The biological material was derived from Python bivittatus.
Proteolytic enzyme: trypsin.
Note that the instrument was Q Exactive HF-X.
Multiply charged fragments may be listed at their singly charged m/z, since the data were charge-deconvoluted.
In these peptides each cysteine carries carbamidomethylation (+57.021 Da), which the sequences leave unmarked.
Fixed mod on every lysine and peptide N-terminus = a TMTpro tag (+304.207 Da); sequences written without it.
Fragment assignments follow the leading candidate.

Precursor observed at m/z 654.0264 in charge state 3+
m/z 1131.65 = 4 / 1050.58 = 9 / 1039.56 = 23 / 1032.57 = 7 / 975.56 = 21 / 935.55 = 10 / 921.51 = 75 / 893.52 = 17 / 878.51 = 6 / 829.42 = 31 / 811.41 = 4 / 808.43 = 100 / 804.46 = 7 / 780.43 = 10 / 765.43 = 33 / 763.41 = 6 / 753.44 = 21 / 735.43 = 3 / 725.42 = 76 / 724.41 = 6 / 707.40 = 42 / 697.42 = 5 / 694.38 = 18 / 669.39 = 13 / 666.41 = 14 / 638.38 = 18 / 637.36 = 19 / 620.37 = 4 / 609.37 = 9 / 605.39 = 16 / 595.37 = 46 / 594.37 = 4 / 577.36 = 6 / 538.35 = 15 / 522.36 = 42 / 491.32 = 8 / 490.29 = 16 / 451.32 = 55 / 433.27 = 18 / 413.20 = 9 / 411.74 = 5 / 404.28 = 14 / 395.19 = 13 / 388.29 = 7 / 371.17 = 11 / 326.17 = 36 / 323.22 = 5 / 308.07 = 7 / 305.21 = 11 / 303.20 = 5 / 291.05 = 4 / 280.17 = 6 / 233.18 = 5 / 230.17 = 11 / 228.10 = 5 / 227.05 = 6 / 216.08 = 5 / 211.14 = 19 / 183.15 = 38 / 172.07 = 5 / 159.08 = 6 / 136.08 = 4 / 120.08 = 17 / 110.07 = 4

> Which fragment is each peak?
y1 +K (451.32), y2 +A (522.36), y3 +M[Oxidation] (669.39), y4 +C (829.42), y6 +PI (1039.56), b1 +Q (433.27), b2 +G (490.29), b3 +F (637.36), b4 +G (694.38), b5 +N (808.43), b6 +L (921.51), b8 +PI (1131.65), y3-CH4SO (605.39), y4-CH4SO (765.43), y4-H2O (811.41), y5-CH4SO (878.51), y6-CH4SO (975.56), a3 (609.37), a5 (780.43), a6 (893.52), int GN (172.07), int LP-CO (183.15), int LP (211.14), int CM[Oxidation] (308.07), int PIC (371.17), Imm-F (120.08), intact tag (305.21)

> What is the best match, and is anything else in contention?
QGFGNLPICM[Oxidation]AK
ID confidence: very high, 99%
Next best: nothing close